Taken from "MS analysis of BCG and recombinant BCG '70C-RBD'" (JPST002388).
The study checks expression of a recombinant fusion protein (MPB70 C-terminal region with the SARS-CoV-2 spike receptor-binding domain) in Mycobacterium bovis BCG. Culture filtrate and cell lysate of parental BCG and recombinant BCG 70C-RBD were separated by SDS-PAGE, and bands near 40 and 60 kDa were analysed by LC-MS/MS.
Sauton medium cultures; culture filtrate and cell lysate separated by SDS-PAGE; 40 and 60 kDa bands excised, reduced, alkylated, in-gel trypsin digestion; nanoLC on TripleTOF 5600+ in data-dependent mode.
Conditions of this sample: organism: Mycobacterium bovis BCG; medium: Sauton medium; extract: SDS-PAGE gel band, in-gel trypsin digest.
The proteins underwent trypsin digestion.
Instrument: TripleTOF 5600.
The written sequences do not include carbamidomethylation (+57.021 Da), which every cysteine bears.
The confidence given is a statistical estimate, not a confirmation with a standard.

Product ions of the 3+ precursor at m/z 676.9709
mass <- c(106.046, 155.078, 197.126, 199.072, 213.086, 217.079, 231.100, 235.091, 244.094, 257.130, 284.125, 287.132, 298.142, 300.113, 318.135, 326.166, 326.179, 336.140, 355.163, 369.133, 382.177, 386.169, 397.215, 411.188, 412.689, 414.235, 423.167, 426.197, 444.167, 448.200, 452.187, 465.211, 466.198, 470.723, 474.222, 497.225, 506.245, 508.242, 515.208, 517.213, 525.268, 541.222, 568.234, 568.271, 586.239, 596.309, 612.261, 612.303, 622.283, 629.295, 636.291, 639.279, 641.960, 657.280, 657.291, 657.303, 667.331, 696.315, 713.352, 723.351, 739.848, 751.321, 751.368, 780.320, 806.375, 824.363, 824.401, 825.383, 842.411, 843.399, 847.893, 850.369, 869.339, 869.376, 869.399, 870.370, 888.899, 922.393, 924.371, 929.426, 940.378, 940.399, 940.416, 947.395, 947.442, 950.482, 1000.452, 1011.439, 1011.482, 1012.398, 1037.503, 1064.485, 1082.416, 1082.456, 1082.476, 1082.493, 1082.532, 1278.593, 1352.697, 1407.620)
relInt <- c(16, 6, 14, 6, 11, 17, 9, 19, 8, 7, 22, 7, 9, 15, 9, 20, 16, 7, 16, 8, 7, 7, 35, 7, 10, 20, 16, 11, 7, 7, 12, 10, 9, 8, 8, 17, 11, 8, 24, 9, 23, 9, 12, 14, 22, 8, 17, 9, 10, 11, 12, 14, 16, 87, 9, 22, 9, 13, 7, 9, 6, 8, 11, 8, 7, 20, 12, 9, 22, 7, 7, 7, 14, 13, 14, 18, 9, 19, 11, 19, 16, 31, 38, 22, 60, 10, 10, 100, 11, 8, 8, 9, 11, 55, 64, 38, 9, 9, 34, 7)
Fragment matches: {"y1": 106.046, "y2-H2O": 217.079, "y2": 235.091, "int GGE": 244.094, "b4": 257.130, "int APD": 284.125, "int AQS": 287.132, "y3-H2O": 318.135, "int PVE": 326.166, "y3": 336.140, "int AAPD": 355.163, "b5": 386.169, "y4": 423.167, "int PDAAA": 426.197, "b6": 515.208, "int PVEAQ": 525.268, "b7-H2O": 568.234, "b7": 586.239, "int PVEAQS": 612.303, "y6": 622.283, "a8": 629.295, "b8-H2O": 639.279, "b8": 657.280, "y7": 751.321, "y8": 850.369, "b10": 869.376, "b11-H2O": 922.393, "y9-H2O": 929.426, "b11": 940.399, "y9": 947.442, "y10-H2O": 1000.452, "b12": 1011.439, "b13-H2O": 1064.485, "b13": 1082.476, "b15": 1278.593, "b16": 1407.620}
Candidate peptides:
#1 AAGGEEAAPDAAAPVEAQSTES | 99%
PTMs: none
Chemical formula: C82H129N23O37
Calculated mass: 2027.8920 Da
Error: -0.5 ppm
Matched intensity: 47%
Cleavages seen: 16 of 21
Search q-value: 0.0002